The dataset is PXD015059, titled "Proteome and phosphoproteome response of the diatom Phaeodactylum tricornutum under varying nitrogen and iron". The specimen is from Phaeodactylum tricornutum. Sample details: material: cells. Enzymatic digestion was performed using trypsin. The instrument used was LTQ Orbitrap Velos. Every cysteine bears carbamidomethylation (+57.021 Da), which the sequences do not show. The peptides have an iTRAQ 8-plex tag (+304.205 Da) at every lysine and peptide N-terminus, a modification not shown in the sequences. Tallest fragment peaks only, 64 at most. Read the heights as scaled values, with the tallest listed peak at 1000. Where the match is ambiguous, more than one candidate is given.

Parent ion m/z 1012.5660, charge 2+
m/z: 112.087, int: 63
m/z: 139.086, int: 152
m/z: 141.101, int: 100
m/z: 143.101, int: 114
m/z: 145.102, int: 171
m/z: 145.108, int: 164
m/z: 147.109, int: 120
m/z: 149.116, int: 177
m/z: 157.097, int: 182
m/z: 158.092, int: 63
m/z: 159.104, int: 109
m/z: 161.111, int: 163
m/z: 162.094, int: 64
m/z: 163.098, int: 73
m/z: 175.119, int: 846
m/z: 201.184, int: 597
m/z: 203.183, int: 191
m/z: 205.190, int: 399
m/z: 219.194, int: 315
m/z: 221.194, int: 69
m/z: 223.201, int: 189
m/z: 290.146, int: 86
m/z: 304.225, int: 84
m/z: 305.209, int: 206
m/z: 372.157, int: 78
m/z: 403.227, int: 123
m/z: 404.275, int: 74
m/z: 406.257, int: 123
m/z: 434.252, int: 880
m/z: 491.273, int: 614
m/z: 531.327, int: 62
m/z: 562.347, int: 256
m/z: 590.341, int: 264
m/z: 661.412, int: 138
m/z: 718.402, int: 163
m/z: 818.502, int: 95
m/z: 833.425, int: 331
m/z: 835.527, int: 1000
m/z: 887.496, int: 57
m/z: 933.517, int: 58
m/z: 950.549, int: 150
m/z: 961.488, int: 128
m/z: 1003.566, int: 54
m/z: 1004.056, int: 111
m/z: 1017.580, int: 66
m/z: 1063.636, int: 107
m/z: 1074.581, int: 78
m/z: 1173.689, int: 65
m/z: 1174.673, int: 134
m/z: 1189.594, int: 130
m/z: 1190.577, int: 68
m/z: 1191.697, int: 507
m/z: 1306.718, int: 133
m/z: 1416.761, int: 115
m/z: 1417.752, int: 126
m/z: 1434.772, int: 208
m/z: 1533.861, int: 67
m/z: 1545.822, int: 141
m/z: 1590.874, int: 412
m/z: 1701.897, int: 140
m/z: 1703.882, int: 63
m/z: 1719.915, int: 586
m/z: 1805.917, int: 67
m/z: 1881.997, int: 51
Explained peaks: 175.12 y1, 290.15 y2, 403.23 y3, 835.53 y4, 950.55 y5, 1063.64 y6, 1191.70 y7, 1306.72 y8, 1434.77 y9, 1533.86 y10, 1590.87 y11, 434.25 b1, 491.27 b2, 590.34 b3, 718.40 b4, 833.43 b5, 961.49 b6, 1074.58 b7, 1189.59 b8, 158.09 y1-NH3, 818.50 y4-NH3, 933.52 y5-NH3, 1173.69 y7-H2O, 1174.67 y7-NH3, 1416.76 y9-H2O, 1417.75 y9-NH3, 406.26 a1, 562.35 a3, 1003.57 parent-H2O++, 1004.06 parent-NH3++, 157.10 GV internal, 661.41 LDK internal, 112.09 imm(R-NH3), 305.21 whole tag
ID: EGVQDQLDKLDR
Posterior probability: 99%
Modifications: only the fixed ones
Calculated monoisotopic mass: 2023.1159 Da
Bond coverage: 11 of 11
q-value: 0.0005
Taxon: Phaeodactylum tricornutum
Neutral mass: 2023.117 Da
Order not shown by the fragments: none